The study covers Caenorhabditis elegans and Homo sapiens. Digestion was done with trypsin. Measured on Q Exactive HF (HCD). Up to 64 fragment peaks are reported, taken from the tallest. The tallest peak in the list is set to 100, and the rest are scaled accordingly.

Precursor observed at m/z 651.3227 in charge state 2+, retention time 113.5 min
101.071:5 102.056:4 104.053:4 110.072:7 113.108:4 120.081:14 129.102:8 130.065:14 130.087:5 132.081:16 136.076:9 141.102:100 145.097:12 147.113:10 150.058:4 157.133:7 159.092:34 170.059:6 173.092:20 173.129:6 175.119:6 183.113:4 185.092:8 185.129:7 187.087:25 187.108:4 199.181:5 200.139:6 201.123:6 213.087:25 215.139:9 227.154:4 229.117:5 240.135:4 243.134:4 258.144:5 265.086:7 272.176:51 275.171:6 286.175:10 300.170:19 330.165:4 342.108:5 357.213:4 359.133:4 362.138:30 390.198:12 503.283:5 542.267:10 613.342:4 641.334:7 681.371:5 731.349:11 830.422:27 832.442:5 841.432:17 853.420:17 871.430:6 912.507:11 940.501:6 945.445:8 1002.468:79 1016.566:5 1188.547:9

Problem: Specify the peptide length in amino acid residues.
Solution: 11 residues long.

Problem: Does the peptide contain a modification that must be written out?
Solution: The answer is no.

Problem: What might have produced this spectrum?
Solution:
1. LWGDVNRVPDM [99%]

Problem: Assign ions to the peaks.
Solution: immonium M (104.053), y1 (150.058), immonium W (159.092), y2 (265.086), a2 (272.176), b2 (300.170), internal WGD (359.133), y3 (362.138), y6 (731.349), y7 (830.422), b7 (841.432), a8 (912.507), b8 (940.501), y8 (945.445), y9 (1002.468), y10 (1188.547)

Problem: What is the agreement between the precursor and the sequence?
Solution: The calculated m/z is 651.3190, so the error is +5.7 ppm.

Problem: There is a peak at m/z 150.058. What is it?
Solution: Peak at m/z 150.058, assigned y1: the last residue (M), charge 1+.